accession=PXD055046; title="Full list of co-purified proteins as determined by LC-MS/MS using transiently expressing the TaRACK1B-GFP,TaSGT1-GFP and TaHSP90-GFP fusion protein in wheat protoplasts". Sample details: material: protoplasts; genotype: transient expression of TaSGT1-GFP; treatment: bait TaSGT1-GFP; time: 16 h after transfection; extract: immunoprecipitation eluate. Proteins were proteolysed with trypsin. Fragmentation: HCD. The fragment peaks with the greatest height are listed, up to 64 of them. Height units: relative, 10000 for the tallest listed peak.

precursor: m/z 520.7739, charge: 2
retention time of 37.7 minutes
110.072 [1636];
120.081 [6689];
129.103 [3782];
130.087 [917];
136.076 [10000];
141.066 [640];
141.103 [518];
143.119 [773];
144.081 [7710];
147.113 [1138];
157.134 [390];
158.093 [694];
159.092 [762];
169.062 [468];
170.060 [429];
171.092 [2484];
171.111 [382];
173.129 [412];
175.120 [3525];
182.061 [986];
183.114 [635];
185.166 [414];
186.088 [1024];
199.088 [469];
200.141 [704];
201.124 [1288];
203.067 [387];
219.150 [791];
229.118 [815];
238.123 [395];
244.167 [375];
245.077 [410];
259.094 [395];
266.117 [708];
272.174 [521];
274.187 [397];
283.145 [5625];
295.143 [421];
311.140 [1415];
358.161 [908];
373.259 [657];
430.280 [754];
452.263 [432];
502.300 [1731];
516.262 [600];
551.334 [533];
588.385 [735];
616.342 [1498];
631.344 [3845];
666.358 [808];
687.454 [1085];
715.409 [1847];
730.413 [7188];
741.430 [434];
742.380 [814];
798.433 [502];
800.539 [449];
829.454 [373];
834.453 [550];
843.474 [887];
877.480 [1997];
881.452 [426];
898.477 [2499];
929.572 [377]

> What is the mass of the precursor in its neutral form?
Take the m/z, subtract 1.00728, multiply what remains by 2, and you get 1039.533 Da.

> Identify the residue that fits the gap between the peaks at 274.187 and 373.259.
The gap amounts to 99.072; the matching residue is valine (V) at residue mass 99.068.

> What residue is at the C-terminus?
Arginine, i.e. R.

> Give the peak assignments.
mz,ion
175.12,y1 +R
274.19,y2 +V
373.26,y3 +V
502.30,y4 +E
631.34,y5 +E
730.41,y6 +V
877.48,y7 +F
311.14,b2 +YF
158.09,y1-NH3
283.15,a2
201.12,VE-CO internal
229.12,VE internal
259.09,EE internal
358.16,VEE internal
120.08,F immonium
136.08,Y immonium

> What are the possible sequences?
YFVEEVVR - 99%

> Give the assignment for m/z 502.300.
m/z 502.300 is labelled y4, which refers to the last 4 residues (EVVR), charge 1+.